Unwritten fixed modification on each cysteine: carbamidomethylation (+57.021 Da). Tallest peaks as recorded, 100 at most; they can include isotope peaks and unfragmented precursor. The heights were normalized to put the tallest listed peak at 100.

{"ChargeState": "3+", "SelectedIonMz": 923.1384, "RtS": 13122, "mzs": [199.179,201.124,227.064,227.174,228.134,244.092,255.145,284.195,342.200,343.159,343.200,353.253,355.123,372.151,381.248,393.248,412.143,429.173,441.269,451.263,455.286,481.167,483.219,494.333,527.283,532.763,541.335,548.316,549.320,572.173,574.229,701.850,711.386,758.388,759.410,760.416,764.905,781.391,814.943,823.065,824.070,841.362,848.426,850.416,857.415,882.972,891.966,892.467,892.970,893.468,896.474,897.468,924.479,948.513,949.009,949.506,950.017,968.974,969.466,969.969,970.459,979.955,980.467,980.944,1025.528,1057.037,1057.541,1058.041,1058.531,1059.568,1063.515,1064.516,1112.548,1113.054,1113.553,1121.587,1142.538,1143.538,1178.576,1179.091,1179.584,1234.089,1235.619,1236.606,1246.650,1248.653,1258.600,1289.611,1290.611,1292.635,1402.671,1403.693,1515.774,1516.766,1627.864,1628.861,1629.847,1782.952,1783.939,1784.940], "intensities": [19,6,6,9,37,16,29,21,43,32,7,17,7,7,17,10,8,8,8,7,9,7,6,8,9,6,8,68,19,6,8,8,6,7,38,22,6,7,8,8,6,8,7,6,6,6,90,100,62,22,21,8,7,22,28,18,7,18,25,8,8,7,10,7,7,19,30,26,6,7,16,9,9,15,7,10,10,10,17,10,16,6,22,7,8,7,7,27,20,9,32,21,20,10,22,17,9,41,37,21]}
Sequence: AIVQDQGCLPGLILFMDHPNPPVVH
Est. probability: 0.99
Alternatives: nothing close
PTMs: only the fixed ones | Chemical formula: C125H195N33O34S2 | Precursor mass error: -1.9 ppm | Protein match: Armadillo repeat-containing protein 1 (ARMC1, Q9NVT9) | Location: 33-57 | Residues whose order the peaks leave open: A1-V3, G7-C8, P10-G11, M16-D17, P19-N20, P22-V23, V24-H25
Assigned peaks: 199.18: internal LI-28 | 227.17: internal LI | 228.13: internal VQ | 244.09: internal QD | 255.15: y(2) | 284.20: b(3) | 343.16: internal VQD | 372.15: internal QDQ | 381.25: internal LPGL | 393.25: internal PPVV | 429.17: internal QDQG | 451.26: y(4) | 494.33: internal PGLIL | 527.28: b(5) | 548.32: y(5) | 549.32: y(5) isotope | 701.85: y(12)^2 | 758.39: y(13)^2 | 759.41: y(7) | 760.42: y(7) isotope | 814.94: y(14)^2 | 882.97: y(16)-18^2 | 891.97: y(16)^2 | 892.47: y(16)^2 isotope | 892.97: y(16)^2 2nd isotope | 893.47: y(16)^2 3rd isotope | 896.47: y(8) | 948.51: y(17)^2 | 949.01: y(17)^2 isotope | 949.51: y(17)^2 2nd isotope | 1057.04: y(19)^2 | 1057.54: y(19)^2 isotope | 1058.04: y(19)^2 2nd isotope | 1112.55: y(20)-17^2 | 1113.05: y(20)-17^2 isotope | 1113.55: y(20)-17^2 2nd isotope | 1142.54: y(10) | 1143.54: y(10) isotope | 1178.58: y(21)^2 | 1234.09: y(22)-17^2 | 1235.62: b(12)-17 | 1289.61: y(11) | 1290.61: y(11) isotope | 1402.67: y(12) | 1515.77: y(13) | 1516.77: y(13) isotope | 1782.95: y(16)

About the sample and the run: Sample source (organism): Homo sapiens. Sample conditions: strain: K562; treatment: none (nuclear proteome); extract: nuclear extract, FASP digest; method: label-free, SAX fractionation; fraction: SAX pH 5. The method of fragmentation was HCD.